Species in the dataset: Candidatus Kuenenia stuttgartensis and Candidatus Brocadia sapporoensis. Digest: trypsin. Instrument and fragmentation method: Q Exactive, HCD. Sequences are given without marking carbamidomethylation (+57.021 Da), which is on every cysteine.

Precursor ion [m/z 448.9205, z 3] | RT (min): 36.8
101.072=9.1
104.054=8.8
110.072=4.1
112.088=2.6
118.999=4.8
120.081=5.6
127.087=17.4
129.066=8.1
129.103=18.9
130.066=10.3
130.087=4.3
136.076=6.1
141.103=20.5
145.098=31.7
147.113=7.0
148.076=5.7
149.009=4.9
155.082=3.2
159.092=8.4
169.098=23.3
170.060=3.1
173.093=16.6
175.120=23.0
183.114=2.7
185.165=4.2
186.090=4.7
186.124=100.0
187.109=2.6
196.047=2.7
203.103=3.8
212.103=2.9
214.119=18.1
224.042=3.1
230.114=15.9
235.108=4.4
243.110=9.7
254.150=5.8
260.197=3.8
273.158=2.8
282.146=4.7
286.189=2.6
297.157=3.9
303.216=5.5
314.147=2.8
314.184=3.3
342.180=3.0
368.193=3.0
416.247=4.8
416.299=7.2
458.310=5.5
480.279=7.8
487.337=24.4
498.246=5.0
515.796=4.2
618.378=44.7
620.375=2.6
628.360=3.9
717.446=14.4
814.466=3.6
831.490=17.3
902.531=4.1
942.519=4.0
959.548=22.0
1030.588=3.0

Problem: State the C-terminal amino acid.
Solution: Arginine, R.

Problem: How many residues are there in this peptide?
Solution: The peptide is 13 residues long.

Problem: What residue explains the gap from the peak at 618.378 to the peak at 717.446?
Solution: Observed difference: 99.068. Matching residue: valine (V). Residue mass: 99.068.

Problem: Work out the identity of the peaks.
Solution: [(101.072, "AG-CO internal"), (104.054, "Imm-M"), (112.088, "Imm-R-NH3"), (129.066, "AG internal"), (145.098, "TA-CO internal"), (155.082, "TA-H2O internal"), (173.093, "TA internal"), (175.120, "y1"), (186.090, "AN internal"), (186.124, "a2"), (212.103, "TAG-H2O internal"), (214.119, "b2"), (230.114, "TAG internal"), (243.110, "GAN internal"), (286.189, "y2-NH3"), (297.157, "b3-H2O"), (303.216, "y2"), (314.147, "AGAN internal"), (342.180, "GANV internal"), (368.193, "b4-H2O"), (416.247, "y7++"), (416.299, "y3"), (480.279, "y9++"), (487.337, "y4"), (515.796, "y10++"), (618.378, "y5"), (717.446, "y6"), (814.466, "y7-NH3"), (831.490, "y7"), (902.531, "y8"), (942.519, "y9-NH3"), (959.548, "y9"), (1030.588, "y10")]

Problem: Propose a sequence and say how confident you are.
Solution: NVTAGANVMALKR 99%

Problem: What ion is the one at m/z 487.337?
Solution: At m/z 487.337: y4, corresponding to the last 4 residues (ALKR), charge 1+.